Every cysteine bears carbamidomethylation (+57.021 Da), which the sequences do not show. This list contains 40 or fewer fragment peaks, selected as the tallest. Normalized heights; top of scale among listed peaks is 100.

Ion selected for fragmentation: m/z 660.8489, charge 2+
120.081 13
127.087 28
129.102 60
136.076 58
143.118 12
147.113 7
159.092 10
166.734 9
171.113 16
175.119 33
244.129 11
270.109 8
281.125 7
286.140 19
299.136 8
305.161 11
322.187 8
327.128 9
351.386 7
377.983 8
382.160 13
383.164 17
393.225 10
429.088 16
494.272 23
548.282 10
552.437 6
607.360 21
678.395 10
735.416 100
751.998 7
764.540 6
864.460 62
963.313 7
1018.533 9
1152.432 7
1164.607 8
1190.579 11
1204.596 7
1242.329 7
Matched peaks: y1 +R at 175.119; y2 +F at 322.187; y3 +A at 393.225; y4 +T at 494.272; y5 +L at 607.360; y6 +A at 678.395; y7 +G at 735.416; y8 +E at 864.460; y11 +GDK at 1164.607; y2-NH3 at 305.161; a1 at 129.102; DK internal at 244.129; imm F at 120.081
Assignment: [Carbamyl]-IGDKEGALTAFR (probable); IGDK[Carbamyl]EGALTAFR (unlikely)
Localization is not certain.
Theoretical neutral mass: 1319.6834 Da
Bond coverage: 9 of 11
Source protein: 26S proteasome non-ATPase regulatory subunit 6 (PSMD6, Q15008)
Residues: 114-125
Residues whose order the peaks leave open: G2-K4

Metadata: The analysed material came from Homo sapiens. Sample conditions: clinical group: histologically normal; time: adult; material: monocytes; extract: SDS-PAGE gel protein fractionation; method: gel fractionation, LTQ Orbitrap Velos; fraction: 39. The peptides result from digestion with trypsin. Fragmentation used: HCD.